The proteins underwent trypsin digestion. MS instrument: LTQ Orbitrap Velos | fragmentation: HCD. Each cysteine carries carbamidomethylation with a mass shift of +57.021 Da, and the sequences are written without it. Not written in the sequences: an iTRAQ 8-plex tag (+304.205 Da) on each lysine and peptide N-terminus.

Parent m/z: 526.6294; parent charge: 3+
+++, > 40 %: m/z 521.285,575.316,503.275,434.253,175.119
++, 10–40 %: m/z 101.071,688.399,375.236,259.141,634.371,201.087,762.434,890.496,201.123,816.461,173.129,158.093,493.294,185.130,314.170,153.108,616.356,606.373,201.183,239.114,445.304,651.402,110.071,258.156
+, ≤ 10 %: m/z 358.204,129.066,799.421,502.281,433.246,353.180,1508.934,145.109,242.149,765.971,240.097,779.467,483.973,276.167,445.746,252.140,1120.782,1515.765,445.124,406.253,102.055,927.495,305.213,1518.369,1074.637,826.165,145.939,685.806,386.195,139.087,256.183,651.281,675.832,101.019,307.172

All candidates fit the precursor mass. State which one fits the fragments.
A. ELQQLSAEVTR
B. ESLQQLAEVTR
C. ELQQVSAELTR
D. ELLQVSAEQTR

It's B: ESLQQLAEVTR.

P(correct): 99%
Peaks accounted for: 101.071 imm Q, 102.055 imm E, 158.093 y1-NH3, 173.129 internal-SL-CO, 175.119 y1, 185.130 internal-LA, 201.087 internal-AE, 201.123 internal-SL, 242.149 internal-LQ, 258.156 y2-H2O, 259.141 y2-NH3, 276.167 y2, 305.213 intact tag, 314.170 internal-LAE, 358.204 y3-NH3, 375.236 y3, 406.253 a1, 434.253 b1, 493.294 a2, 503.275 b2-H2O, 521.285 b2, 575.316 y5, 606.373 a3, 616.356 b3-H2O, 634.371 b3, 688.399 y6, 762.434 b4, 799.421 y7-NH3, 816.461 y7, 890.496 b5, 927.495 y8-NH3